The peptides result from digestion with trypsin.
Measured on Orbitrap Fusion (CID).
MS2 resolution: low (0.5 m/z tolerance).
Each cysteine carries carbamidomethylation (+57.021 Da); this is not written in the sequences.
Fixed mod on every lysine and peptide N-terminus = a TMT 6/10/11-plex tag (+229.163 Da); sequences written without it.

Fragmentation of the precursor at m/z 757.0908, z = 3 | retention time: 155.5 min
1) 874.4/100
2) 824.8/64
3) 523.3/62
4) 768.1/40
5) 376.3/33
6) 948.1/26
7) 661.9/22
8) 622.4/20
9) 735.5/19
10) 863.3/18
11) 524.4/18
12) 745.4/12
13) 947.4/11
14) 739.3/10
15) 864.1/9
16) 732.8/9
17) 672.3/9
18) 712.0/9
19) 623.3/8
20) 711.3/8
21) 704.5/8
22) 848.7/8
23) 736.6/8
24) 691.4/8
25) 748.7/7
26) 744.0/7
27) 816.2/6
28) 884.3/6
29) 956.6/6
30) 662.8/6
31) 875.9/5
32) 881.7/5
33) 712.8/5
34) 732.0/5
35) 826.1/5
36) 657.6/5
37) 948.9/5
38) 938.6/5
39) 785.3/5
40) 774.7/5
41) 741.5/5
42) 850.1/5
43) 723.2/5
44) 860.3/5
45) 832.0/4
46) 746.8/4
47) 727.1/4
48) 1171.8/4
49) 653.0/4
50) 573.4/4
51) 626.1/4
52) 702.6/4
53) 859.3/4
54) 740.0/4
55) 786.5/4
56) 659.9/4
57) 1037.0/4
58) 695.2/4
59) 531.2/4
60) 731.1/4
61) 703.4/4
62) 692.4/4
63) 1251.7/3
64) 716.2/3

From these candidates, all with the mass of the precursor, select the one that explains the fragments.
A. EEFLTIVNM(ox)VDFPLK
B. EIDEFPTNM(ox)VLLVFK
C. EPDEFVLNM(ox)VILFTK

B
Ion matches (b and y): 5 for A, 9 for B and 5 for C.

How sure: secure
Fragment matches: 376.3 (y1); 523.3 (y2); 622.4 (y3); 735.5 (y4); 848.7 (y5); 716.2 (b4); 863.3 (b5); 661.9 (b9++); 768.1 (b11++); 824.8 (b12++); 874.4 (b13++); 524.4 (y2 13C); 623.3 (y3 13C); 736.6 (y4 13C); 864.1 (b5 13C)